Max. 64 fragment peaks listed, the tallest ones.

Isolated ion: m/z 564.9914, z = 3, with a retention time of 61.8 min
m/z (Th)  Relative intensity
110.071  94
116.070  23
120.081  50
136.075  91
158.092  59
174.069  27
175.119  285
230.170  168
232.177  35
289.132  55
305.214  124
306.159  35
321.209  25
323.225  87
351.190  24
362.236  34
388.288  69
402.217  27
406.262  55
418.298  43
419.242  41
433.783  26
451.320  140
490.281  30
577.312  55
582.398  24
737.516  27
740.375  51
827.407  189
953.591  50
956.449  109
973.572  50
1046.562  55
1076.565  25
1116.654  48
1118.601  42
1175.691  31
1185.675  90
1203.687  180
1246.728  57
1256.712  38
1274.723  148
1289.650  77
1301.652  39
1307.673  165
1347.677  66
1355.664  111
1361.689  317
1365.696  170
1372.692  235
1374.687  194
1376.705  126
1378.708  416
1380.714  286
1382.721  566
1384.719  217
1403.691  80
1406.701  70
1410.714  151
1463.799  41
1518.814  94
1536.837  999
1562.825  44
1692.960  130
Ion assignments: y1 +R at 175.119; y2 +M at 306.159; y3 +L at 419.242; y4 +A at 490.281; y5 +S at 577.312; y6 +Y at 740.375; y7 +S at 827.407; y8 +E at 956.449; b1 +[TMTpro]-K[TMTpro] at 737.516; b2^2 +E at 433.783; b3 +S at 953.591; b4 +Y at 1116.654; b5 +S at 1203.687; b6 +A at 1274.723; y1-NH3 at 158.092; y2-NH3 at 289.132; y3-NH3 at 402.217; b5-H2O at 1185.675; b6-H2O at 1256.712; a5 at 1175.691; a6 at 1246.728; p at 1692.960; imm(Y) at 136.075; whole tag at 305.214
Likeliest peptide: [TMTpro]-K[TMTpro]ESYSALMR (confidence 99%)
Formula: C62[13C]14H127N15[15N]4O21S
Calculated monoisotopic mass: 1691.9526 Da
Precursor error: -0.1 ppm
Share of listed intensity explained: 26%
Backbone bonds with an ion: 8 of 8
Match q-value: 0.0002
Species: Mus musculus
Precursor neutral mass: 1691.952 Da
Order not fixed by the main ion series: none

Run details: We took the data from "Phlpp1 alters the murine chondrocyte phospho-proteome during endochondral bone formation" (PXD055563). Origin (species): Mus musculus. Conditions of this sample: material: chondrocytes; extract: total protein (unenriched); fraction: 01. Proteolytic enzyme: trypsin. Mass spectrometer used: Orbitrap Fusion Lumos.